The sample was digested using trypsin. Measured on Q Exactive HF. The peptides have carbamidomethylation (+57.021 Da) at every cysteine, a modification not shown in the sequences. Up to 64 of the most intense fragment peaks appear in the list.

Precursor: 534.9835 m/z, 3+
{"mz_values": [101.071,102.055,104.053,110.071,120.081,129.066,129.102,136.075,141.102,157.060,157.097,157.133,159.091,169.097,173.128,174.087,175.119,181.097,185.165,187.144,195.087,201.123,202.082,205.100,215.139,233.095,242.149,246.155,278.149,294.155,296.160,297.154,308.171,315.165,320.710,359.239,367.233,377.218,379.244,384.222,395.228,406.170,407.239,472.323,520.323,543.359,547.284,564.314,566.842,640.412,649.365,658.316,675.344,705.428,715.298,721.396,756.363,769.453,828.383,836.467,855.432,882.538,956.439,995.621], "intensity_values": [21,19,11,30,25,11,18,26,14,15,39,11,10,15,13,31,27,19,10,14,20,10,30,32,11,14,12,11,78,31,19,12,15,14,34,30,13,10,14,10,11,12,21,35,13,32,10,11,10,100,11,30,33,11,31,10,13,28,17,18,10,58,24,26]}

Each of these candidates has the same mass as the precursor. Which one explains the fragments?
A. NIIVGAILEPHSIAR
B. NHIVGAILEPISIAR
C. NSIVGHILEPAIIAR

C
Matched b and y ions by option: 3 for A, 3 for B and 14 for C.

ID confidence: high, 99%
Assignments: y(1) at 175.119, y(2) at 246.155, y(3) at 359.239, y(4) at 472.323, y(5) at 543.359, y(6) at 640.412, y(6)^2+ at 320.710, y(7) at 769.453, y(8) at 882.538, y(9) at 995.621, y(10)^2+ at 566.842, b(2) at 202.082, b(3) at 315.165, b(7) at 721.396, b(3)-H2O at 297.154, a(2) at 174.087, VGH internal at 294.155, GHI internal at 308.171, IVGH internal at 407.239, immonium E at 102.055, immonium H at 110.071